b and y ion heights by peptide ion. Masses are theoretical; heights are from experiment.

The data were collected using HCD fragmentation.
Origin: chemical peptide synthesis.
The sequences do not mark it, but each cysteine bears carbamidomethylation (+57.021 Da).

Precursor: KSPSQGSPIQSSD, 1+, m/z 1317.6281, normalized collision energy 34
221.077 6 y2
313.187 7 b3
436.167 27 y4
528.278 21 b5
585.299 12 b6
646.304 100 y6
672.331 79 b7
733.336 11 y7
790.358 9 y8
882.468 32 b9
1010.527 17 b10
1102.501 36 y11

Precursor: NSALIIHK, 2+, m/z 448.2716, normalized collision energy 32
147.113 21 y1
202.082 69 b2
255.674 1 y4++
273.119 42 b3
284.172 100 y2
312.216 10 y5++
347.734 6 y6++
386.203 12 b4
391.250 14 y7++
397.256 56 y3
499.287 4 b5
510.340 66 y4
623.424 74 y5
694.461 63 y6
749.430 2 b7
781.493 24 y7

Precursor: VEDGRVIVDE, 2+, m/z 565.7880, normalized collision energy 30
148.060 33 y1
229.118 55 b2
263.087 82 y2
328.672 5 b6++
344.145 6 b3
362.156 8 y3
385.214 8 b7++
434.748 3 b8++
492.261 4 b9++
557.268 11 b5
656.336 18 b6
769.420 60 b7
787.431 14 y7
868.489 59 b8
902.458 100 y8
983.516 27 b9
1031.500 36 y9

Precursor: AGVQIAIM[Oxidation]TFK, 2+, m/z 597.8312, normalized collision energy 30
129.066 4 b2
147.113 12 y1
228.134 63 b3
294.181 10 y2
356.193 38 b4
363.696 6 y6++
395.229 19 y3
469.277 10 b5
484.268 5 y8++
540.314 5 b6
542.264 32 y4
655.348 32 y5
726.385 100 y6
800.433 1 b8
839.470 73 y7
967.528 30 y8

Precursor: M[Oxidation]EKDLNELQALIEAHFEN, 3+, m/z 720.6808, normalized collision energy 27
133.061 38 y1
277.085 5 b2
374.171 4 b6++
409.172 5 y3
438.692 55 b7++
495.234 34 b8++
522.261 2 y9++
546.231 18 y4
559.263 71 b9++
594.782 100 b10++
617.268 23 y5
633.291 5 b5
642.833 5 y11++
651.324 15 b11++
746.310 49 y6
859.394 76 y7
876.377 54 b7
949.969 5 b16++
972.479 41 y8
989.461 21 b8
1014.491 30 b17++
1043.516 36 y9
1117.519 7 b9
1171.574 19 y10
1188.557 10 b10
1301.641 3 b11

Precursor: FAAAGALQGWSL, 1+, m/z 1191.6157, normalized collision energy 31
219.113 14 b2
219.134 15 y2
290.150 32 b3
361.187 12 b4
405.213 9 y3
418.208 55 b5
462.235 7 y4
489.246 100 b6
590.293 26 y5
602.330 53 b7
703.377 13 y6
730.388 20 b8
774.414 3 y7
787.410 29 b9
831.436 4 y8
902.473 6 y9
973.510 13 y10
1060.521 8 b11

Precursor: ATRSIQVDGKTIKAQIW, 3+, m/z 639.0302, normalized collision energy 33
173.092 4 b2
205.097 86 y1
265.158 3 b5++
318.181 39 y2
329.193 37 b3
378.722 6 b7++
416.225 8 b4
436.235 5 b8++
446.240 3 y3
522.814 9 y9++
528.793 5 b10++
529.309 44 b5
579.317 34 b11++
580.327 6 y10++
629.861 2 y11++
635.859 23 b12++
645.372 15 y5
657.368 86 b6
699.907 23 b13++
735.425 24 b14++
756.436 42 b7
758.456 11 y6
799.455 49 b15++
855.997 28 b16++
859.504 20 y7
871.463 100 b8
928.485 28 b9
1044.620 4 y9
1056.580 12 b10
1157.627 2 b11
1159.647 5 y10
1270.711 5 b12

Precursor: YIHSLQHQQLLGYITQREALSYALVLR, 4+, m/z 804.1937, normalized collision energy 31
175.119 13 y1
277.155 9 b2
288.203 2 y2
387.271 2 y3
414.214 28 b3
440.227 4 b7++
500.355 4 y4
501.246 4 b4
504.257 19 b8++
568.286 46 b9++
571.393 6 y5
614.330 4 b5
624.828 35 b10++
681.370 13 b11++
709.881 7 b12++
734.456 4 y6
742.388 11 b6
760.433 19 y13++
791.412 6 b13++
816.975 19 y14++
821.488 7 y7
824.796 11 y21+++
879.447 9 b7
898.507 20 y15++
905.176 7 y23+++
927.018 100 y16++
934.187 39 y24+++
979.873 43 y25+++
983.560 78 y17++
1040.102 37 y18++
1104.131 30 y19++
1134.652 2 y10
1168.160 13 y20++
1236.690 6 y21++

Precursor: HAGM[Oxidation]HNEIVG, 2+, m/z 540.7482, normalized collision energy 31
175.108 5 y2
209.103 5 b2
332.635 10 b6++
397.156 100 b7++
453.698 54 b8++
503.232 10 b9++
550.219 2 b5
793.305 7 b7
906.389 6 b8

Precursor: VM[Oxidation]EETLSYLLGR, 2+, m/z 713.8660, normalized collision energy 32
175.119 8 y1
232.140 21 y2
247.111 42 b2
345.224 16 y3
376.154 17 b3
458.309 16 y4
505.196 7 b4
606.244 2 b5
621.372 19 y5
664.332 3 y11++
708.404 52 y6
821.488 33 y7
922.536 51 y8
1051.578 37 y9
1180.621 100 y10
1327.656 2 y11

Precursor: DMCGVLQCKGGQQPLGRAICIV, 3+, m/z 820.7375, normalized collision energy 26
118.086 12 y1
231.170 18 y2
247.075 13 b2
391.201 16 y3
407.105 39 b3
464.127 35 b4
499.794 24 y9++
563.195 44 b5
667.786 12 b12++
676.279 22 b6
731.815 18 b13++
748.922 9 y14++
788.445 22 y7
804.338 7 b7
828.937 34 y15++
892.967 44 y16++
949.509 100 y17++
964.369 7 b8
978.964 8 b18++
998.582 99 y9
999.043 18 y18++
1027.553 60 y19++
1035.506 24 b19++
1107.569 43 y20++
1115.521 48 b20++
1126.640 11 y10
1172.063 11 b21++
1368.742 9 y13

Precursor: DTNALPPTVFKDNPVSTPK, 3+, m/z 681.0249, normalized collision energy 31
147.113 3 y1
217.082 8 b2
244.166 13 y2
331.125 12 b3
345.213 2 y3
402.162 24 b4
432.245 3 y4
515.246 3 b5
628.366 3 y6
666.862 1 y12++
715.388 12 y13++
742.409 6 y7
763.914 100 y14++
820.456 8 y15++
855.975 2 y16++
857.436 4 y8
985.531 3 y9
1132.600 3 y10
1429.769 1 y13